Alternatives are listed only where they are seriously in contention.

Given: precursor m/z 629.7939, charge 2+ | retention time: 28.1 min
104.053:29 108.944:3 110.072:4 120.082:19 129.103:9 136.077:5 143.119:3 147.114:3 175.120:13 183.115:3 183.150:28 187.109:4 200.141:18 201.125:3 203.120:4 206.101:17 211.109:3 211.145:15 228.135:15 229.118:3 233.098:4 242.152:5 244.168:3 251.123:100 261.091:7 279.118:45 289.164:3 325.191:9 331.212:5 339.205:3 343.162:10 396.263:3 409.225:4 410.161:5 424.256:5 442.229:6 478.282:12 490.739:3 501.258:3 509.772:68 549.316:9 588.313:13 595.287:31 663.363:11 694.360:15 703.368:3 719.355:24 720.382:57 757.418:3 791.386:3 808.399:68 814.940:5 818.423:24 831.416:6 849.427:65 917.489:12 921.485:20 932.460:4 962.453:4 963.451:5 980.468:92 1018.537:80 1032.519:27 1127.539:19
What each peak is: 175.12 y1; 331.21 y3; 478.28 y4; 549.32 y5; 663.36 y6; 720.38 y7; 849.43 y8; 980.47 y9; 490.74 y9++; 1127.54 y10; 279.12 b2; 410.16 b3; 831.42 y8-H2O; 962.45 y9-H2O; 963.45 y9-NH3; 251.12 a2; 233.10 internal-ME-CO; 261.09 internal-ME; 104.05 imm M; 120.08 imm F
First choice: MFMEGNAFGVR
Confidence in the match: 99%
Elemental formula: C55H83N15O15S2 | Calculated mass: 1257.5634 Da | Mass error: +7.8 ppm | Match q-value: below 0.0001 | Organism: Acididesulfobacillus acetoxydans | Neutral mass: 1257.573 Da
Probable second peptide in the scan: AGIPINVGEFSR (2+, m/z 630.34): 242.15 b3; 339.21 b4; 409.23 y3; 595.29 y5; 694.36 y6; 808.40 y7; 921.49 y8; 1018.54 y9

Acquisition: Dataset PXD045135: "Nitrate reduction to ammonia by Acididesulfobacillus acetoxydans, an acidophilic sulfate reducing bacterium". The sample is from Acididesulfobacillus acetoxydans. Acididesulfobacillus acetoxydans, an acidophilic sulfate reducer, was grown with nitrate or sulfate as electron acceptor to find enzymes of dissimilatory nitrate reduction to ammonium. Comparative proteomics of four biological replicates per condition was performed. The sample: strain: DSM 29876; material: cells; medium: anoxic basal medium with glycerol and yeast extract; time: mid-exponential phase; treatment: nitrate as electron acceptor (20 mM nitrate). The proteins underwent trypsin digestion. The spectra come from Orbitrap Exploris 480, and fragmentation was by HCD.